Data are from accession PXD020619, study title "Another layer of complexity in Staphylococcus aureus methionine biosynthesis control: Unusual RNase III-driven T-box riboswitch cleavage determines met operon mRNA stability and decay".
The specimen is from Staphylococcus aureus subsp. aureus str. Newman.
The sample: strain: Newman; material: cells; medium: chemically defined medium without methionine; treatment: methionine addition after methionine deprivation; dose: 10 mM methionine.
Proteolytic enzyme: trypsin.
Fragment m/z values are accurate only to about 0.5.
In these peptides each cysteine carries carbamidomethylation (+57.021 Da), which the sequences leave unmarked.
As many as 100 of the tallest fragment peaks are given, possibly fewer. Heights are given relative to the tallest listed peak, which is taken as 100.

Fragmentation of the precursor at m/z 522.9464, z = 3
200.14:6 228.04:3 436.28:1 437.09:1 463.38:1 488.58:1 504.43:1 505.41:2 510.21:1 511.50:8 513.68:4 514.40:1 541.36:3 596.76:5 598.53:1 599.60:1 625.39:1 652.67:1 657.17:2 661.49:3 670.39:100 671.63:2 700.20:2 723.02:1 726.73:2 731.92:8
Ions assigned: y10++ at 596.76, y11++ +F at 670.39, b2 +NI at 228.04, y11-H2O++ at 661.49, a2 at 200.14
Proposed sequence: NIFSEHLTIDEIK[+8.0142] (85%)
Modifications: a heavy SILAC label on K13 | Monoisotopic mass: 1565.8181 Da | Precursor mass error: -0.4 ppm | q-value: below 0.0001 | Protein match: Global transcriptional regulator Spx (spx, P60378) | Organism: Staphylococcus aureus | Neutral mass: 1565.817 Da